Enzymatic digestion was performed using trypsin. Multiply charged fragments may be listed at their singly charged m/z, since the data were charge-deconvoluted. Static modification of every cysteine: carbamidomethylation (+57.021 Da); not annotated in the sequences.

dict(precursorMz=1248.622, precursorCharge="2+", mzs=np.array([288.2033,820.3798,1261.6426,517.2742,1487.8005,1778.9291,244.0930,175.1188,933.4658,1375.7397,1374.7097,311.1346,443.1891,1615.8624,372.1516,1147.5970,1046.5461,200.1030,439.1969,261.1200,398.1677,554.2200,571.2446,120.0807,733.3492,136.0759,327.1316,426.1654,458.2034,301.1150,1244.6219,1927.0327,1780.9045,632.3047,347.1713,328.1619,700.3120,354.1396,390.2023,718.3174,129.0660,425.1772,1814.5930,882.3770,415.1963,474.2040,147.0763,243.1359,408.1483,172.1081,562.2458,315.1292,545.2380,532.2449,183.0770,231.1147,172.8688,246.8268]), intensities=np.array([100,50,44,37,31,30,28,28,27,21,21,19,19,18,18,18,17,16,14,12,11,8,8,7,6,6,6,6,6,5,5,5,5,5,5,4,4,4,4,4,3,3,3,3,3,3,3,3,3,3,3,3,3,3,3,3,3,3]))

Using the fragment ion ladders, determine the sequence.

Precursor m/z 1248.622, charge 2+, neutral mass 2495.229 Da.

y series read C-terminus first; origin at water plus a proton (19.018):
y1 175.1188: +156.1010 = R
y2 288.2033: +113.0845 = L/I
y4 517.2742: +229.0709 = a gap that fits D + N (order open)
y5 632.3047: +115.0305 = D
y6 733.3492: +101.0445 = T
y7 820.3798: +87.0306 = S
y8 933.4658: +113.0860 = L/I
y9 1046.5461: +113.0803 = L/I
y10 1147.5970: +101.0509 = T
y11 1261.6426: +114.0456 = N
y12 1374.7097: +113.0671 = L/I
y13 1487.8005: +113.0908 = L/I
y14 1615.8624: +128.0619 = Q
y15 1778.9291: +163.0667 = Y
From the last y ion to the intact peptide (MH+): 717.31 = residues left unassigned

b series (read from the N-terminus; start 1.007, a proton):
b(n) 129.0660: +128.0587 = a gap that fits Q, or A + G (order open)
b(n) 244.0930: +115.0270 = D
b(n) 372.1516: +128.0586 = Q
b(n) 443.1891: +71.0375 = A
b(n) 571.2446: +128.0555 = Q
b(n) 718.3174: +147.0728 = F

So far the sequence reads {128.0587}DQAQFYQLLNTLLSTD{229.0709}LR, with masses in place of the unread parts. I and L are not distinguished.

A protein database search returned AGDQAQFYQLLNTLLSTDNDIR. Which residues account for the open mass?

128.0587 = AG (calculated 128.059)
229.0709 = ND (calculated 229.070)
Whole peptide: calculated 2495.229 Da, measured 2495.229.

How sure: high
Ions assigned: 288.2033 y2, 820.3798 y7, 1261.6426 y11, 517.2742 y4, 1487.8005 y13, 1778.9291 y15, 244.0930 b3, 175.1188 y1, 933.4658 y8, 1374.7097 y12, 443.1891 b5, 1615.8624 y14, 372.1516 b4, 1147.5970 y10, 1046.5461 y9, 200.1030 int(QA), 439.1969 int(QFY), 554.2200 b6-NH3, 571.2446 b6, 120.0807 immonium F, 733.3492 y6, 136.0759 immonium Y, 426.1654 b5-NH3, 301.1150 int(GDQ), 1244.6219 y11-NH3, 632.3047 y5, 347.1713 int(AQF), 328.1619 int(QAQ), 700.3120 b7-H2O, 354.1396 b4-H2O, 718.3174 b7, 129.0660 b2, 425.1772 b5-H2O, 415.1963 a5, 172.1081 int(QA-CO), 315.1292 int(DQA)